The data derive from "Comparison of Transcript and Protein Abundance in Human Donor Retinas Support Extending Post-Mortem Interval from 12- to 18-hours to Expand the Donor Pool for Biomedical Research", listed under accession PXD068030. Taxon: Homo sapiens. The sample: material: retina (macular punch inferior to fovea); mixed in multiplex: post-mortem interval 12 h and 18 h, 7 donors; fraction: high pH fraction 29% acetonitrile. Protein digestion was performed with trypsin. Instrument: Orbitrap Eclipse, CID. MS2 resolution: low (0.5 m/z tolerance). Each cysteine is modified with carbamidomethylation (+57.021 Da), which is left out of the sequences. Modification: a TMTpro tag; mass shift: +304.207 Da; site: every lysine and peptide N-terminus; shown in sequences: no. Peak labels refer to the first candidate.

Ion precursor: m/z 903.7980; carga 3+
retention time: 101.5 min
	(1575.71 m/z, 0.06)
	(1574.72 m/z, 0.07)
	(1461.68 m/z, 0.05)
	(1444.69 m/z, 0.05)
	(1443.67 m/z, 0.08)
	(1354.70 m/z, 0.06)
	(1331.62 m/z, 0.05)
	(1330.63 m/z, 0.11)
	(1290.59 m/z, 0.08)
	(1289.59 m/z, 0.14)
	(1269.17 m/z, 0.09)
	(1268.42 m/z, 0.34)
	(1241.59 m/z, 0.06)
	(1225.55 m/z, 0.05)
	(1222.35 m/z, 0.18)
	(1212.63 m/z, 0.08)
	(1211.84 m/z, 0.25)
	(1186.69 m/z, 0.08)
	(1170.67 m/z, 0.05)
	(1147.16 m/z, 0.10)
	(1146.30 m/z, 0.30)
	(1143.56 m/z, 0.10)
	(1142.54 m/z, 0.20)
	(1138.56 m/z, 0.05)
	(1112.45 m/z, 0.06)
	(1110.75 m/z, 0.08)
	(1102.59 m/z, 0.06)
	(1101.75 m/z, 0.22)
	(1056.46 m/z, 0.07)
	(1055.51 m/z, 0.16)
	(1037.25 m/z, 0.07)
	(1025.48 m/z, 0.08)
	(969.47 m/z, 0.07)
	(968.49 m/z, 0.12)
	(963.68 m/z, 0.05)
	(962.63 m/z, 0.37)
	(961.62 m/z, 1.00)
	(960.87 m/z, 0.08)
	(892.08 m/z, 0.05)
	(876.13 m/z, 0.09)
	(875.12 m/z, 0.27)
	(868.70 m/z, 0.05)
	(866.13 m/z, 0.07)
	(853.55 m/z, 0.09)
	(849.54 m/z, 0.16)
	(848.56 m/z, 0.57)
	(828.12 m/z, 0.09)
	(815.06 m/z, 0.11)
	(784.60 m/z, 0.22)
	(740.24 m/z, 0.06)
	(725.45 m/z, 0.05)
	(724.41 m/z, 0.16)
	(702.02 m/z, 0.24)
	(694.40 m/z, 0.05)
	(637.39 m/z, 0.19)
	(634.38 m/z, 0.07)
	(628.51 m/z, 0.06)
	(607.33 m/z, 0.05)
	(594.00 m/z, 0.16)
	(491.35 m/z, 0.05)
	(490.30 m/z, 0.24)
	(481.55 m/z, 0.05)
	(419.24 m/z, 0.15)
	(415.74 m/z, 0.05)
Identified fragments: 419.24 = y3 +MIR; 490.30 = y4 +A; 637.39 = y5 +F; 724.41 = y6 +S; 853.55 = y7 +E; 968.49 = y8 +D; 1055.51 = y9 +S; 1142.54 = y10 +S; 1289.59 = y11 +F; 875.12 = y16^2; 1138.56 = y21^2; 634.38 = b3 +ETV; 848.56 = b5 +TI; 961.62 = b6 +L; 1186.69 = b9 +PGA; 594.00 = b9^2; 784.60 = b12^2 +SFF; 828.12 = b13^2 +S; 1037.25 = b17^2; 1110.75 = b18^2 +F; 1146.30 = b19^2 +A; 1211.84 = b20^2 +M; 1268.42 = b21^2 +I; 702.02 = b11-H2O^2; 1101.75 = b18-H2O^2; 491.35 = y4+i; 725.45 = y6+i; 849.54 = b5+i; 962.63 = b6+i; 969.47 = y8+i; 1056.46 = y9+i; 1143.56 = y10+i; 1290.59 = y11+i
Putative peptide: ETVTILPGASFFSSDESFAMIR
Probability: 0.99
Mods: only the fixed ones; Elemental formula: C116[13C]7H190N26[15N]2O38S; Theoretical neutral mass: 2708.3692 Da; Cleavages seen: 16 of 21; Precursor neutral mass: 2708.372 Da